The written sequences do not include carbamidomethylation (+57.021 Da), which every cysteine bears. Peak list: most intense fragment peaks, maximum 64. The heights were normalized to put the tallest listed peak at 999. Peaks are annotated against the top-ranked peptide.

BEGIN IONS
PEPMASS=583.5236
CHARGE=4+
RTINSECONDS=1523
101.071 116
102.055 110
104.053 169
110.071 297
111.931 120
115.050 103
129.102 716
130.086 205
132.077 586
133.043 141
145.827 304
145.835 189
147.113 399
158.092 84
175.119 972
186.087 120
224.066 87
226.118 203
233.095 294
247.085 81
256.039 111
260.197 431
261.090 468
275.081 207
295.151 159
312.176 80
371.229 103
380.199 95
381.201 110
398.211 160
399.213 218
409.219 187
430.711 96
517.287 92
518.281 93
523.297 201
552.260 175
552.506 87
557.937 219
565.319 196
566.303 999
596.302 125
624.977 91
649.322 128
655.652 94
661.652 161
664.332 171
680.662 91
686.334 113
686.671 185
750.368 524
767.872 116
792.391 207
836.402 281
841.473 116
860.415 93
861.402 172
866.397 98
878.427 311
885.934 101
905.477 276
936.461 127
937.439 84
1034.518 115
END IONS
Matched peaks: 129.102 [y1-H2O], 750.368 [y6], 260.197 [y2], 147.113 [y1], 878.427 [y7], 110.071 [imm H], 836.402 [y14++], 557.937 [y14+++], 275.081 [b2], 130.086 [y1-NH3], 686.671 [y18+++ 13C], 861.402 [y7-NH3], 104.053 [imm M], 133.043 [imm C(cam)], 649.322 [y5], 936.461 [y16++], 596.302 [y10++], 767.872 [y13++], 101.071 [imm Q], 686.334 [y18+++], 102.055 [imm E], 371.229 [y3-H2O], 885.934 [y15++], 430.711 [y7-H2O++], 860.415 [y7-H2O], 518.281 [y4], 247.085 [a2]
Sequence: NCGQTVHDEVANKQTMEELK
Assignment confidence: secure, 99%
Elemental formula: C94H155N29O36S2
Precursor error: +0.9 ppm
Cleavages seen: 12 of 19
Source protein: Hepatocyte growth factor-regulated tyrosine kinase substrate (HGS, O14964)
Protein positions: 74-93
Organism: Homo sapiens
Precursor neutral mass: 2330.065 Da
Residues whose order the peaks leave open: N1-C2, G3-Q4, D8-V10, A11-K13

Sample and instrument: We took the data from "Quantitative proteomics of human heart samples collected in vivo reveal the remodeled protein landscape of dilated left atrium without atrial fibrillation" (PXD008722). Source species: Homo sapiens. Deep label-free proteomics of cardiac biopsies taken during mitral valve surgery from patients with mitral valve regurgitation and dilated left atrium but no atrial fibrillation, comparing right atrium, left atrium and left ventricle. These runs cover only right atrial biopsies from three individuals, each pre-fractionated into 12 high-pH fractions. enzyme=trypsin. The instrument was Q Exactive, and the fragmentation method was HCD.